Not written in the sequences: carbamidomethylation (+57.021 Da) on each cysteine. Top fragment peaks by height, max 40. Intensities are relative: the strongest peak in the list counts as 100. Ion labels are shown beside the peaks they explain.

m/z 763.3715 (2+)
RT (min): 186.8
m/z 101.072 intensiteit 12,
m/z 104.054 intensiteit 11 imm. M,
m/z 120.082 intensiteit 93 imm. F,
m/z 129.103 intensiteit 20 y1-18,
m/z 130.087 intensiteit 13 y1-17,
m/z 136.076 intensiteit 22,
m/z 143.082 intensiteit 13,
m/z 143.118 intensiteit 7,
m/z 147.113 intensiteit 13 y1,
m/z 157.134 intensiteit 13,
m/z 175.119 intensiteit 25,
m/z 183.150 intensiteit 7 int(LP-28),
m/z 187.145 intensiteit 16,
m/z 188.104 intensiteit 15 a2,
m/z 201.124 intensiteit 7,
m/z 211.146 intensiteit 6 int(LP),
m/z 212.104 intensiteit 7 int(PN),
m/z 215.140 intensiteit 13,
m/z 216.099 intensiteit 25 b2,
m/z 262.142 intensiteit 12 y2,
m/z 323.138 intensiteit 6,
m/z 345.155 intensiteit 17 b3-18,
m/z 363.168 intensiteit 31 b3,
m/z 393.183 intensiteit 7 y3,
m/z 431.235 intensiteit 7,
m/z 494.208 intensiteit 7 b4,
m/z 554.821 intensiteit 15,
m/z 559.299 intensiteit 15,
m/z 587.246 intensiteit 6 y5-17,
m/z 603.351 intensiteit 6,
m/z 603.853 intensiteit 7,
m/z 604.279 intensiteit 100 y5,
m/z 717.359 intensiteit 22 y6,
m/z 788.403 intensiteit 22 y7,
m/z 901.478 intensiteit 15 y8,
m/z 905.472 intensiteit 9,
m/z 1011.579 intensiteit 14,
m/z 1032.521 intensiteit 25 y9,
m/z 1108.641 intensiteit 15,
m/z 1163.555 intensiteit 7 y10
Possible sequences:
  NTFMMIALPNMN[Deamidated]K, probability 99%
Elemental formula: C66H108N16O19S3 | Backbone bonds with an ion: 10 of 12 | Source protein: Kynurenine 3-monooxygenase (KMO, O15229) | Location: 219-231 | Order not shown by the fragments: N1-T2, P9-N10

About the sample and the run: The sample material stems from Homo sapiens. The digest was prepared with trypsin. The method of fragmentation was HCD.